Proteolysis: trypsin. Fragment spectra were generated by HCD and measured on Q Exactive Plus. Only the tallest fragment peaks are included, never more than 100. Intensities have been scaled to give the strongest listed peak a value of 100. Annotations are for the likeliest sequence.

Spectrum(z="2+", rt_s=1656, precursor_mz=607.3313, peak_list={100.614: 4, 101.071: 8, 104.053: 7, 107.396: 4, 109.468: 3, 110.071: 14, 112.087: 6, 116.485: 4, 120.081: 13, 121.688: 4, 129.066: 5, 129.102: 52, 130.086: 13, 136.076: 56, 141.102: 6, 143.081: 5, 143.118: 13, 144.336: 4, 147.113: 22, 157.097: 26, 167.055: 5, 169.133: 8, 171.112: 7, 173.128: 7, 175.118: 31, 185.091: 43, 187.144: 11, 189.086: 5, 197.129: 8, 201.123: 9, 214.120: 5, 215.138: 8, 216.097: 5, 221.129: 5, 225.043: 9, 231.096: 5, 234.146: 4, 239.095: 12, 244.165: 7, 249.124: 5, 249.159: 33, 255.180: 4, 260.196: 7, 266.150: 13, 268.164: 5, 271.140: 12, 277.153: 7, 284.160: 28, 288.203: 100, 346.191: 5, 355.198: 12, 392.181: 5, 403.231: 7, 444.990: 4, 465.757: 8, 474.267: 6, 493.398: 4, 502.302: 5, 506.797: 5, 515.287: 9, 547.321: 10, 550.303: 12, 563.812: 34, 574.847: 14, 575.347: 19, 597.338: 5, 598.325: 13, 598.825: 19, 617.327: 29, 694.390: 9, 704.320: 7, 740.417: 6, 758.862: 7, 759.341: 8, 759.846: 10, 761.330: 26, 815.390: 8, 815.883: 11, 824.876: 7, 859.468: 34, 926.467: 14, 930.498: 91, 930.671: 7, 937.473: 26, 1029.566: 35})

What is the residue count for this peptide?
Its length is 10 residues.

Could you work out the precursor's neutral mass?
1212.648 Da, obtained as 2 × (m/z − 1.00728).

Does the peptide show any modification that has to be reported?
Yes, namely a diglycine remnant of ubiquitin on K5.

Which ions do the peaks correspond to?
imm R-NH3 = 112.09, internal VA-CO = 143.12, a2+ = 157.10, internal PV-CO = 169.13, internal VA = 171.11, y1+ = 175.12, b2+ = 185.09, internal PV = 197.13, b3-H2O+ = 266.15, internal PVA = 268.16, b3+ = 284.16, y2+ = 288.20, b4+ = 355.20, y3+ = 403.23, y7++ = 465.76, y4+ = 502.30, y8++ = 515.29, y9++ = 563.81, b5+ = 597.34, precursor-H2O++ = 598.33, precursor-NH3++ = 598.83, y5+ = 617.33, y6+ = 859.47, b8+ = 926.47, y7+ = 930.50, y8+ = 1029.57

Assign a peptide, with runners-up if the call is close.
SPVAK[+114.0429]DVDLR
Match confidence: very strong
Could also be: none found

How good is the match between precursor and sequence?
Expected m/z 607.3304; deviation +1.5 ppm.

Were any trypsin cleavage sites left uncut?
No missed sites.

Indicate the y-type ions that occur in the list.
y1, y2, y3, y4, y5, y6, y7, y8 and y9.